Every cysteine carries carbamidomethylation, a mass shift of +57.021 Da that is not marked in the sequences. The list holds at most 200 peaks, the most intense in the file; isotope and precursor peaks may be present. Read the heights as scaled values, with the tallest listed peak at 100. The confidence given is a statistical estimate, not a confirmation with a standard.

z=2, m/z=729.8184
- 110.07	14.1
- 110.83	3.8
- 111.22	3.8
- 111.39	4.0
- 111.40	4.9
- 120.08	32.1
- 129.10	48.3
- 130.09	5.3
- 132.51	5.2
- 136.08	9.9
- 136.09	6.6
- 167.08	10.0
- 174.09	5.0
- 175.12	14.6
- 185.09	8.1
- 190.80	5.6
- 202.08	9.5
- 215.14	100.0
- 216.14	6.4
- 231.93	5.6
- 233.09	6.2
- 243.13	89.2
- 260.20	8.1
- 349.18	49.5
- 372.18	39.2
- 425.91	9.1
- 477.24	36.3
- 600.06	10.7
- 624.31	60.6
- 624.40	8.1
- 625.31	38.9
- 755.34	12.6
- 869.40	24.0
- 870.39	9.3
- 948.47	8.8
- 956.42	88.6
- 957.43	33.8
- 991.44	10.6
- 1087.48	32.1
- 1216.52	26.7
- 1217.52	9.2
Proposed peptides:
  LEEMSNMFQSSGV (95%)
PTMs: none; Explained intensity: 75%; Backbone bonds with an ion: 8 of 12; Protein match: StAR-related lipid transfer protein 7, mitochondrial (STARD7, Q9NQZ5); Order not shown by the fragments: L1-E2, S10-V13
Fragment assignments: 215.14 (a2); 243.13 (b2); 956.42 (y9); 624.31 (y6); 349.18 (y4); 372.18 (b3); 625.31 (y6 isotope); 477.24 (y5); 957.43 (y9 isotope); 120.08 (imm. F); 1087.48 (y10); 1216.52 (y11); 869.40 (y8); 755.34 (y7); 202.08 (int SN); 1217.52 (y11 isotope); 216.14 (a2 isotope)

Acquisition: The biological material was derived from Homo sapiens. Fragmentation mode: HCD.